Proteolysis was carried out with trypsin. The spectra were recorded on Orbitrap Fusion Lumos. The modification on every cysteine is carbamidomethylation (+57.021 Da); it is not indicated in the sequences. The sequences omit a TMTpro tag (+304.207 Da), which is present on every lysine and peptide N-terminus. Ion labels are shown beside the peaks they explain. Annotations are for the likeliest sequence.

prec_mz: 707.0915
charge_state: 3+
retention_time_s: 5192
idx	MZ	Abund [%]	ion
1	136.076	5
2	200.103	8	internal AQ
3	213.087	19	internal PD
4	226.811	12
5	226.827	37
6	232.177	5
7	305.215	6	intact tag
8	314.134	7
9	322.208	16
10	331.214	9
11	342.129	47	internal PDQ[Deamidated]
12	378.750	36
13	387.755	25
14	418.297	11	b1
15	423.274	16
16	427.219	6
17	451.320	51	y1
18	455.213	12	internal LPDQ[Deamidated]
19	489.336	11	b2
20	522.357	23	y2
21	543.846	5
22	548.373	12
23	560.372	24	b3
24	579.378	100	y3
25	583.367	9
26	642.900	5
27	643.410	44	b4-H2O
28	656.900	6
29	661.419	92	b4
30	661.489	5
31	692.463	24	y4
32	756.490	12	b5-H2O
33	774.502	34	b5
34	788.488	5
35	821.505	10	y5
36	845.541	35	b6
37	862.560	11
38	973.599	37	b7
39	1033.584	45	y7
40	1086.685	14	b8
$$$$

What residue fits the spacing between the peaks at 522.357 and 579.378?
The residue mass of glycine (G) is 57.021, which matches the gap of 57.021.

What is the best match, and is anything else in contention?
LAATIAQLPDQ[Deamidated]IGAK
Posterior probability: 99%

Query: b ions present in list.
b1, b2, b3, b4, b5, b6, b7 and b8.